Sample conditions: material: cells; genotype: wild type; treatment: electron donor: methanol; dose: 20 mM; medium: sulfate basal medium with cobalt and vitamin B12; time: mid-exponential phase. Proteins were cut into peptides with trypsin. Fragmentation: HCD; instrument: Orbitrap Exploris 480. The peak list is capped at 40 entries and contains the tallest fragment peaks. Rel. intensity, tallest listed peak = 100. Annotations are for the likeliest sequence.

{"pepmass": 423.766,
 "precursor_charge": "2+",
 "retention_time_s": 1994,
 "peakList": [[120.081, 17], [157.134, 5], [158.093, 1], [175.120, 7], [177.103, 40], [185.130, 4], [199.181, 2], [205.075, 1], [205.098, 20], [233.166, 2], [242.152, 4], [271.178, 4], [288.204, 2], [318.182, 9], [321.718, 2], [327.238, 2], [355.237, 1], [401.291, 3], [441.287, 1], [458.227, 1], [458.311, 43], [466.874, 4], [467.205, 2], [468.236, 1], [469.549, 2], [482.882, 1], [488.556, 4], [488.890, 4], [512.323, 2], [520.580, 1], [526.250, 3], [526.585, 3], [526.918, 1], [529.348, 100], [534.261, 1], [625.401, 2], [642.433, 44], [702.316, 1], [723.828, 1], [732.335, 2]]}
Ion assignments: 175.120 y1+, 288.204 y2+, 401.291 y3+, 458.311 y4+, 529.348 y5+, 642.433 y6+, 321.718 y6++, 205.098 b2+, 318.182 b3+, 158.093 y1-NH3+, 271.178 y2-NH3+, 441.287 y4-NH3+, 512.323 y5-NH3+, 625.401 y6-NH3+, 177.103 a2+, 157.134 internal-IA-CO, 185.130 internal-IA, 242.152 internal-IAG, 355.237 internal-IAGL, 120.081 F immonium
Leading candidate: GFIAGLLR
Confidence: 0.99
Mods: none
Formula: C40H67N11O9
Matched intensity: 88%
Backbone bonds with an ion: 6 of 7
Protein: Glutamine synthetase (C3Y92_17390, A0A4P6HRP6)
Residues: 271-278
Observed mass: 845.517 Da